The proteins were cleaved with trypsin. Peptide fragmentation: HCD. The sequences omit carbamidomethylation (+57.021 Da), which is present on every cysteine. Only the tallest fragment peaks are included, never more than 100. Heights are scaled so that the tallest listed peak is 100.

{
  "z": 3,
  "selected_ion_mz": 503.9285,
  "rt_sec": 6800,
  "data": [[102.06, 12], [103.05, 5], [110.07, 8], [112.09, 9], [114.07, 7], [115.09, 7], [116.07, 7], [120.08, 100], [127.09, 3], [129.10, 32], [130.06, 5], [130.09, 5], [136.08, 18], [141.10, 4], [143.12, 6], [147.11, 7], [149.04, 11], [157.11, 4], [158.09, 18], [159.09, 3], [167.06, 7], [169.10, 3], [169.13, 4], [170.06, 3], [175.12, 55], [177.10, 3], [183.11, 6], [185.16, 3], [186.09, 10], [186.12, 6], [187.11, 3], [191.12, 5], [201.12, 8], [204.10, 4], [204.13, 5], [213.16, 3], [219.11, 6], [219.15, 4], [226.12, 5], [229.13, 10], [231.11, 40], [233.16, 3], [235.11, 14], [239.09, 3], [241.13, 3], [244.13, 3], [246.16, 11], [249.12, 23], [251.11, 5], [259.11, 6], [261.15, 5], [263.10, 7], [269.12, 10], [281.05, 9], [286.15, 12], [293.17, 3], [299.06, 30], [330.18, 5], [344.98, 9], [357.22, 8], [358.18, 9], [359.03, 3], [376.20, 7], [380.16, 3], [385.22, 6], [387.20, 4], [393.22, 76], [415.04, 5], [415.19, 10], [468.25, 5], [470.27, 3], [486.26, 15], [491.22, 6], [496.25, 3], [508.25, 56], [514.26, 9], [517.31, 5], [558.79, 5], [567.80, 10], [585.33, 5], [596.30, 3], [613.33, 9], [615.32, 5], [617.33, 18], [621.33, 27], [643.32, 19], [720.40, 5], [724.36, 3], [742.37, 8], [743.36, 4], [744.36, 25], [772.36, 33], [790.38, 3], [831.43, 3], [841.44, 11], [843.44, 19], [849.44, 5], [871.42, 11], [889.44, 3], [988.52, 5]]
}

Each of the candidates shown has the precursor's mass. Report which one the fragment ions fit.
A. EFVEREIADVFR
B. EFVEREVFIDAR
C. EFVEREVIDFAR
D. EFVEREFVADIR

Select C (EFVEREVIDFAR).

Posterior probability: 0.99
Labelled peaks: 175.12 y1, 246.16 y2, 393.22 y3, 508.25 y4, 621.33 y5, 720.40 y6, 849.44 y7, 567.80 y9^2, 617.33 y10^2, 790.38 b6, 889.44 b7, 157.11 y1-H2O, 158.09 y1-NH3, 229.13 y2-NH3, 376.20 y3-NH3, 491.22 y4-NH3, 831.43 y7-H2O, 988.52 y8-NH3, 558.79 y9-H2O^2, 259.11 b2-H2O, 358.18 b3-H2O, 643.32 b5-H2O, 772.36 b6-H2O, 871.42 b7-H2O, 102.06 a1, 249.12 a2, 185.16 int. VI-CO, 191.12 int. FA-CO, 213.16 int. VI, 219.11 int. FA, 235.11 int. DF-CO, 263.10 int. DF, 286.15 int. ER, 385.22 int. VER, 415.19 int. ERE, 514.26 int. VERE, 112.09 immonium R-NH3, 120.08 immonium F